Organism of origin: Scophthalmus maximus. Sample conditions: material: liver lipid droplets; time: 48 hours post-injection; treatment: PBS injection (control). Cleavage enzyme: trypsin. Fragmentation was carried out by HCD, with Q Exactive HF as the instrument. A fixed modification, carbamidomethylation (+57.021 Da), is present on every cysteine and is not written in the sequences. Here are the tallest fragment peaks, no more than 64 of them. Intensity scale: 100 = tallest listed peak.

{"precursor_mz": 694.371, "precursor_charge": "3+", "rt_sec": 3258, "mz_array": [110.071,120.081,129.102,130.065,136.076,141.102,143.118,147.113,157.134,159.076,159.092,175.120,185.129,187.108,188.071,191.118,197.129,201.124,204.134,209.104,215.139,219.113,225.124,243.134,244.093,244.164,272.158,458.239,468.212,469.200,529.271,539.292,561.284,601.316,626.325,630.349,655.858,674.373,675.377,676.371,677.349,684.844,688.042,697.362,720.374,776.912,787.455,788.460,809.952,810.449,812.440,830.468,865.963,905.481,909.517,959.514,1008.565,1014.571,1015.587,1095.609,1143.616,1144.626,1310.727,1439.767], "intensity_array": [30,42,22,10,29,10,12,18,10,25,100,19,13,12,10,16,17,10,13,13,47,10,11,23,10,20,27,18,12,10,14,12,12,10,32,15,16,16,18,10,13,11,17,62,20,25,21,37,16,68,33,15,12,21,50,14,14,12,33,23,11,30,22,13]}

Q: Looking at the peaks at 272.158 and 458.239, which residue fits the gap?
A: The observed gap, 186.081, agrees with the residue mass of tryptophan (W), 186.079.

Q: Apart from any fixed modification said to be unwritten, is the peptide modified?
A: No modification to report.

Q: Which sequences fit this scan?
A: SALWALEGGTSVVIASGTHPK (confidence 99%)

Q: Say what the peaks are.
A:
  147.113 y1
  244.164 y2
  191.118 y3²⁺
  539.292 y5
  626.325 y6
  697.362 y7
  810.449 y8
  909.517 y9
  1008.565 y10
  1095.609 y11
  1310.727 y14
  655.858 y14²⁺
  1439.767 y15
  720.374 y15²⁺
  776.912 y16²⁺
  812.440 y17²⁺
  905.481 y18²⁺
  159.076 b2
  272.158 b3
  458.239 b4
  529.271 b5
  129.102 y1-H2O
  157.134 internal AL-CO
  185.129 internal AL
  187.108 internal SV
  215.139 internal LE-CO
  225.124 internal LE-H2O
  243.134 internal LE
  244.093 internal EGG
  110.071 H immonium
  159.092 W immonium

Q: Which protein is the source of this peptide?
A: Delta-1-pyrroline-5-carboxylate synthase (F2P81_020009, A0A6A4S509), residues 296 to 316 (not unique: other genes encoding it, 2).